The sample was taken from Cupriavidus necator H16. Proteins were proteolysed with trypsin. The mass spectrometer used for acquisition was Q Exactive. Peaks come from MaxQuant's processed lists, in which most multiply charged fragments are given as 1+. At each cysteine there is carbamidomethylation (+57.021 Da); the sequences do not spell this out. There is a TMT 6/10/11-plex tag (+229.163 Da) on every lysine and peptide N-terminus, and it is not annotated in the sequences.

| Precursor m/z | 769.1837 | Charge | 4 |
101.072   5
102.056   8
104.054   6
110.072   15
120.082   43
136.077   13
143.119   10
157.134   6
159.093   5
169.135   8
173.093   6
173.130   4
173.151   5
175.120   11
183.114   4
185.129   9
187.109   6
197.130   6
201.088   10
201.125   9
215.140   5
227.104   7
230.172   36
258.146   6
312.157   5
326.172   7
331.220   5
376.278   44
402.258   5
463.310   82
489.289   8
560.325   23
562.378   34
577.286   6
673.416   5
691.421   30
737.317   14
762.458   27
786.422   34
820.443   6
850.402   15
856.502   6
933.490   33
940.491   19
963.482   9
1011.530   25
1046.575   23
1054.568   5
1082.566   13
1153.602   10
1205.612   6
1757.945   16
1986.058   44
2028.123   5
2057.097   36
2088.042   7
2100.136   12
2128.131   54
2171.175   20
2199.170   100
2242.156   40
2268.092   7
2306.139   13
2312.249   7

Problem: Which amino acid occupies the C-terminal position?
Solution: Lysine, written K.

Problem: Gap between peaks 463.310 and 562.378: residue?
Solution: The gap amounts to 99.068; the matching residue is valine (V) at residue mass 99.068.

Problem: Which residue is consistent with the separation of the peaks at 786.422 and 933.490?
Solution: The interval measures 147.068 and matches phenylalanine (F), residue mass 147.068.

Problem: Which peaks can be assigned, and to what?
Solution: {"376.278": "y1", "463.310": "y2", "562.378": "y3", "691.421": "y4", "762.458": "y5", "2028.123": "y17", "331.220": "b1", "402.258": "b2", "489.289": "b3", "560.325": "b4", "786.422": "b6", "933.490": "b7", "1046.575": "b8", "1757.945": "b14", "1986.058": "b16", "2057.097": "b17", "2128.131": "b18", "2199.170": "b19", "2312.249": "b20", "673.416": "y4-H2O", "2100.136": "a18", "2171.175": "a19", "157.134": "int(AI-CO)", "173.093": "int(AE-CO)", "185.129": "int(AI)", "187.109": "int(VS)", "201.088": "int(AE)", "227.104": "int(PE)", "326.172": "int(PDI)", "102.056": "imm E", "120.082": "imm F", "230.172": "tag ion"}

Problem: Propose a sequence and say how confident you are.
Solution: TASAPEFLPFVRPDIDAAAIAEVSK (prob. 0.99)

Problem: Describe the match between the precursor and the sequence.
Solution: That is an error of +5.1 ppm, since the calculated m/z is 769.1798.

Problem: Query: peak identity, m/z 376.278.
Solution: Peak at m/z 376.278, assigned y1: the last residue (K), charge 1+.